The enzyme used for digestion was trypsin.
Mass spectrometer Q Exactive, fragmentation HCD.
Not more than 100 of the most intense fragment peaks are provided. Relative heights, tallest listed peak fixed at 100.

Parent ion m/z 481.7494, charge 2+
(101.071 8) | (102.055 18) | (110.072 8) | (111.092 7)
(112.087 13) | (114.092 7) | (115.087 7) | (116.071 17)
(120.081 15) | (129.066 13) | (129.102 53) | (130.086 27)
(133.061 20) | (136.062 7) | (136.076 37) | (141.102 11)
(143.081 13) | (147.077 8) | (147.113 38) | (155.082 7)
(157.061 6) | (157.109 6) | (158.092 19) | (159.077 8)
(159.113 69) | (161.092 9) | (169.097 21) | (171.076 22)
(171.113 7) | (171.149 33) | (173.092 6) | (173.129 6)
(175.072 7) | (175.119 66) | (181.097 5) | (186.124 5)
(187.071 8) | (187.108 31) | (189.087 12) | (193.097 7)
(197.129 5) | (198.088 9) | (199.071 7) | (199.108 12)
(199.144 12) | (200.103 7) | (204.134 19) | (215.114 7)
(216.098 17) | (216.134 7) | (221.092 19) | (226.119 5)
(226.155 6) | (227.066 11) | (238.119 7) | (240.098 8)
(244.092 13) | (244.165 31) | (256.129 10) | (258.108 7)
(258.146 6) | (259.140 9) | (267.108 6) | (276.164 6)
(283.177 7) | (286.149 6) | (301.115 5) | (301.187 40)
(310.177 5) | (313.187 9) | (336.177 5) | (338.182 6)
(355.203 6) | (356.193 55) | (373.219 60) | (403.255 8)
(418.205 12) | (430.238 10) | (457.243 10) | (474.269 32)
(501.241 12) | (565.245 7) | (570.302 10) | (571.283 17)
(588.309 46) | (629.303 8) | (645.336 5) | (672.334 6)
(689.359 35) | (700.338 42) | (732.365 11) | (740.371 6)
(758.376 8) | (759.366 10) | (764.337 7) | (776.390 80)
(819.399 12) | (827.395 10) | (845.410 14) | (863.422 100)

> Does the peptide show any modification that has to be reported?
No, there is none to report.

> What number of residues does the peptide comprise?
9 residues in total.

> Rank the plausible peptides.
{"VSSTNTPTR": "high"}

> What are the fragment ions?
Imm-R-NH3 = 112.087 | int(SS-CO) = 147.077 | int(SS-H2O) = 157.061 | y1-H2O = 157.109 | y1-NH3 = 158.092 | a2 = 159.113 | int(ST-CO) = 161.092 | b2-H2O = 169.097 | int(ST-H2O) = 171.076 | int(TP-CO) = 171.113 | int(SS) = 175.072 | y1 = 175.119 | int(TP-H2O) = 181.097 | b2 = 187.108 | int(ST) = 189.087 | int(TN-H2O) = 198.088 | int(TP) = 199.108 | int(TN) = 216.098 | b3-H2O = 256.129 | y2-NH3 = 259.140 | y2 = 276.164 | y5-NH3 2+ = 286.149 | y6-H2O 2+ = 336.177 | y3-NH3 = 356.193 | y3 = 373.219 | y4-NH3 = 457.243 | y4 = 474.269 | y5-H2O = 570.302 | y5-NH3 = 571.283 | y5 = 588.309 | y6-NH3 = 672.334 | y6 = 689.359 | y7-H2O = 758.376 | y7-NH3 = 759.366 | y7 = 776.390 | y8-H2O = 845.410 | y8 = 863.422

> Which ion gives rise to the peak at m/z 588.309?
m/z 588.309 is due to y5, that is, the last 5 residues (NTPTR), charge 1+.